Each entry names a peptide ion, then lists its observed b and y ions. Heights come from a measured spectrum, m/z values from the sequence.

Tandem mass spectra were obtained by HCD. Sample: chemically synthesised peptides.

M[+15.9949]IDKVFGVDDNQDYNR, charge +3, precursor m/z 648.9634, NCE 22
175.119	13	y1
261.127	16	b2
289.162	22	y2
348.159	12	y5(2+)
375.696	2	b6(2+)
376.154	2	b3
404.207	13	b7(2+)
405.180	22	y6(2+)
452.225	42	y3
453.741	56	b8(2+)
462.694	18	y7(2+)
504.249	5	b4
511.255	41	b9(2+)
520.207	41	y8(2+)
567.252	100	y4
568.768	44	b10(2+)
569.742	10	y9(2+)
598.252	17	y10(2+)
603.317	28	b5
625.790	31	b11(2+)
671.787	18	y11(2+)
689.819	42	b12(2+)
695.311	50	y5
747.332	15	b13(2+)
750.385	31	b6
785.368	7	y13(2+)
807.407	54	b7
809.354	30	y6
828.864	5	b14(2+)
842.882	47	y14(2+)
885.886	2	b15(2+)
899.424	7	y15(2+)
906.475	57	b8
924.381	30	y7
1021.502	18	b9
1039.408	67	y8
1136.529	14	b10
1195.497	6	y10
1250.572	5	b11

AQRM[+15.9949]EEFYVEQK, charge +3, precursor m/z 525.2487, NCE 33
147.113	83	y1
200.103	20	b2
275.171	31	y2
316.645	18	b5(2+)
333.676	13	y5(2+)
356.204	11	b3
381.166	21	b6(2+)
404.214	46	y3
454.700	9	b7(2+)
503.282	73	y4
666.346	100	y5
687.822	24	y10(2+)
761.325	58	b6
813.414	48	y6
908.393	23	b7

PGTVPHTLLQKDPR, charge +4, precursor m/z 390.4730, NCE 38
136.589	1	y2(2+)
155.081	3	b2
175.119	23	y1
256.129	4	b3
272.172	100	y2
295.158	8	b6(2+)
345.682	7	b7(2+)
355.198	3	b4
387.199	1	y3
402.224	1	b8(2+)
402.231	1	y10(3+)
452.250	3	b5
515.294	1	y4
643.352	2	y5
756.436	1	y6

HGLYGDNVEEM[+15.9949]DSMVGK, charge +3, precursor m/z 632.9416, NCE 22
147.113	6	y1
204.134	54	y2
303.203	15	y3
308.172	3	b3
379.167	14	b7(2+)
392.172	5	y7(2+)
428.701	29	b8(2+)
434.243	4	y4
456.694	11	y8(2+)
471.235	10	b4
493.222	7	b9(2+)
521.215	13	y9(2+)
521.275	5	y5
528.257	4	b5
557.744	4	b10(2+)
570.749	10	y10(2+)
631.261	6	b11(2+)
636.302	18	y6
643.283	14	b6
688.775	5	b12(2+)
732.291	25	b13(2+)
757.326	100	b7
783.338	22	y7
797.811	5	b14(2+)
847.345	6	b15(2+)
856.395	44	b8
912.380	52	y8
985.437	19	b9
1041.423	73	y9
1114.480	7	b10
1594.615	3	b14

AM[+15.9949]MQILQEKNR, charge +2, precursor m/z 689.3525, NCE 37
175.119	30	y1
219.080	56	b2
289.162	10	y2
350.120	14	b3
417.257	21	y3
478.179	11	b4
514.796	3	y8(2+)
546.299	22	y4
580.316	9	y9(2+)
591.263	3	b5
674.358	47	y5
787.442	100	y6
900.526	71	y7
1028.585	39	y8
1159.625	59	y9

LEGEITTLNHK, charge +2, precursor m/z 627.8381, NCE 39
147.113	100	y1
243.134	75	b2
284.172	68	y2
300.155	54	b3
398.215	37	y3
429.198	24	b4
612.346	52	y5
713.394	82	y6

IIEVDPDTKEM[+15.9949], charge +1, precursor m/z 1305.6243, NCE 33
227.175	36	b2
295.096	11	y2
356.218	35	b3
423.191	35	y3
455.286	5	b4
524.238	54	y4
570.313	15	b5
639.265	9	y5
736.318	100	y6
851.345	13	y7
883.441	4	b8
950.414	4	y8
1011.536	3	b9
1140.578	11	b10

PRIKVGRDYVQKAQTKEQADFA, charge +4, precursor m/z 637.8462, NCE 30
237.123	31	y2
254.161	2	b2
352.150	2	y3
404.269	4	b7(2+)
438.254	2	b11(3+)
461.783	4	b8(2+)
480.953	4	b12(3+)
504.632	13	b13(3+)
543.314	6	b9(2+)
547.318	3	b14(3+)
581.000	5	b15(3+)
592.849	5	b10(2+)
623.699	7	b16(3+)
656.878	18	b11(2+)
666.713	7	b17(3+)
709.399	13	b18(3+)
720.925	16	b12(2+)
733.078	30	b19(3+)
756.444	9	b13(2+)
765.741	21	y20(3+)
771.421	100	b20(3+)
813.910	6	y14(2+)
820.443	13	b21(3+)
909.431	3	y8
1037.490	2	y9

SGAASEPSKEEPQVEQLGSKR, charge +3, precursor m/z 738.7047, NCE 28
145.061	7	b2
175.119	6	y1
216.098	33	b3
287.135	16	b4
344.709	4	y6(2+)
374.167	6	b5
390.246	2	y3
409.230	5	y7(2+)
447.267	17	y4
458.764	4	y8(2+)
503.210	13	b6
537.241	3	b11(2+)
560.352	10	y5
571.320	33	y10(2+)
585.767	4	b12(2+)
649.797	10	b13(2+)
688.410	15	y6
699.331	7	b14(2+)
700.362	2	y12(2+)
763.852	4	b15(2+)
807.926	3	y14(2+)
817.453	23	y7
827.881	2	b16(2+)
856.452	100	y15(2+)
884.423	3	b17(2+)
916.521	13	y8
920.974	16	y16(2+)
944.432	3	b10
964.490	41	y17(2+)
1000.008	14	y18(2+)
1035.527	2	y19(2+)
1044.580	2	y9
1073.475	20	b11
1141.632	10	y10
1270.675	2	y11
1298.586	4	b13
1397.654	2	b14
1399.718	2	y12

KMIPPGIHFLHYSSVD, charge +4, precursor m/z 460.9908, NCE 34
134.045	100	y1
233.113	1	y2
260.143	5	b2
373.227	20	b3
424.574	7	b11(3+)
437.752	5	b8(2+)
470.280	3	b4
478.929	4	b12(3+)
507.939	7	b13(3+)
511.286	6	b9(2+)
536.950	2	b14(3+)
567.828	6	b10(2+)
624.354	5	b6
636.358	20	b11(2+)
717.889	1	b12(2+)
737.438	5	b7
874.497	1	b8
1021.565	1	b9
1134.649	1	b10